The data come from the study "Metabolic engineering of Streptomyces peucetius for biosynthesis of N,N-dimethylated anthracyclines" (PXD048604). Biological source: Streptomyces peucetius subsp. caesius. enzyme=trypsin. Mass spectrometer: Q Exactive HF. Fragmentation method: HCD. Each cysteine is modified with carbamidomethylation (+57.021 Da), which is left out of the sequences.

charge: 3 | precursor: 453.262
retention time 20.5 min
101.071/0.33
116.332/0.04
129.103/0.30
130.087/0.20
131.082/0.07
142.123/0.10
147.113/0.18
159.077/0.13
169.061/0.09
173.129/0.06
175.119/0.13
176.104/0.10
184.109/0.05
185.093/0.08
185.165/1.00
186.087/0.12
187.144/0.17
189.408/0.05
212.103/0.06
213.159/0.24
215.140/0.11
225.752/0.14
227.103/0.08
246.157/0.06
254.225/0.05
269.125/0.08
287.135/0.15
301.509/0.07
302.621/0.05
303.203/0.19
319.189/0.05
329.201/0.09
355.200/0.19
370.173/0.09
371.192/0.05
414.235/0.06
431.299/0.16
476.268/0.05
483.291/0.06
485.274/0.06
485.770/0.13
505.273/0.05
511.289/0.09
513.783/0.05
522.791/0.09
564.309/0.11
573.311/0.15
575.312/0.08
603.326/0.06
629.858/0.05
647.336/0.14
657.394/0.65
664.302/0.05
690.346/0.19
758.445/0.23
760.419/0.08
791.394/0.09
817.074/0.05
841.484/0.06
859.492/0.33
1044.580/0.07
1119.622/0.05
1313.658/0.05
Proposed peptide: VLTGQTTPEKGVK (prob. 0.99)
Modified residues: none | Calculated mass: 1356.7613 Da | Intensity explained: 72% | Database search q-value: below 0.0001 | Observed mass: 1356.764 Da | Order not fixed by the main ion series: G4-Q5, P8-E9, G11-V12
What each peak is: 147.113 is y(1) | 303.203 is y(3) | 431.299 is y(4) | 657.394 is y(6) | 329.201 is y(6)^2 | 758.445 is y(7) | 859.492 is y(8) | 1044.580 is y(10) | 522.791 is y(10)^2 | 573.311 is y(11)^2 | 629.858 is y(12)^2 | 213.159 is b(2) | 129.103 is y(1)-H2O | 130.087 is y(1)-NH3 | 841.484 is y(8)-H2O | 485.274 is y(9)-H2O^2 | 485.770 is y(9)-NH3^2 | 513.783 is y(10)-H2O^2 | 564.309 is y(11)-H2O^2 | 185.165 is a(2) | 131.082 is int(TG-CO) | 159.077 is int(TG) | 186.087 is int(GQ) | 187.144 is int(LT-CO) | 215.140 is int(LT) | 227.103 is int(PE) | 269.125 is int(TGQ-H2O) | 287.135 is int(TGQ) | 355.200 is int(PEK) | 414.235 is int(EKGV) | 511.289 is int(PEKGV) | 101.071 is Imm-Q